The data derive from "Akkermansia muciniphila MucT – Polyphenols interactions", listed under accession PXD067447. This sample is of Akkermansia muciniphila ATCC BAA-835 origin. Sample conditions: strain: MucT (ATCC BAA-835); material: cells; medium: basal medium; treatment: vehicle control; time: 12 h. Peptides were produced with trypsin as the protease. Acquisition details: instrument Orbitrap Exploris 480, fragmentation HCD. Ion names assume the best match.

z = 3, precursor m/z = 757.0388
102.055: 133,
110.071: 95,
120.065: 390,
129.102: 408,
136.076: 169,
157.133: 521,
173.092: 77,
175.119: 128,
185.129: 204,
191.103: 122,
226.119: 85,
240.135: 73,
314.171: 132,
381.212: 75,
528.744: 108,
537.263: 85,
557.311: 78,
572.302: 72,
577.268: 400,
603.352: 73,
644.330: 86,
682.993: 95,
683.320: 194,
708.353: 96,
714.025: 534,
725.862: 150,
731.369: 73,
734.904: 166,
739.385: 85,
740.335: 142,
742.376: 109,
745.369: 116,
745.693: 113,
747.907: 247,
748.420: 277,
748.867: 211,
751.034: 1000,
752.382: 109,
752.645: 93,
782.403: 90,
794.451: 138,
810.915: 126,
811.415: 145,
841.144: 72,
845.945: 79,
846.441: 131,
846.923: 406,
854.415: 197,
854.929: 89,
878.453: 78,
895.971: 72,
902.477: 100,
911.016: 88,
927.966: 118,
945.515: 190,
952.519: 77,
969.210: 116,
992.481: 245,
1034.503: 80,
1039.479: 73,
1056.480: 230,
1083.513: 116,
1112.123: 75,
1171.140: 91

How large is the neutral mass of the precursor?
Neutral mass: 2268.095 Da; formula: (m/z − 1.00728) × 3.

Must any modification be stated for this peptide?
No, nothing to report.

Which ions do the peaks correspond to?
175.119 y1; 577.268 y6; 537.263 y10^2+; 725.862 y13^2+; 782.403 y14^2+; 810.915 y15^2+; 854.415 y16^2+; 927.966 y17^2+; 992.481 y18^2+; 714.025 y19^3+; 1083.513 b9; 846.923 b14^2+; 1056.480 y10-17; 528.744 y10-17^2+; 1039.479 b19-17^2+; 102.055 a1; 751.034 precursor-18^3+; 136.076 immonium Y; 811.415 y15^2+ isotope

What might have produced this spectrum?
EREFSGITYLPRQDGSSNGR, probability 99%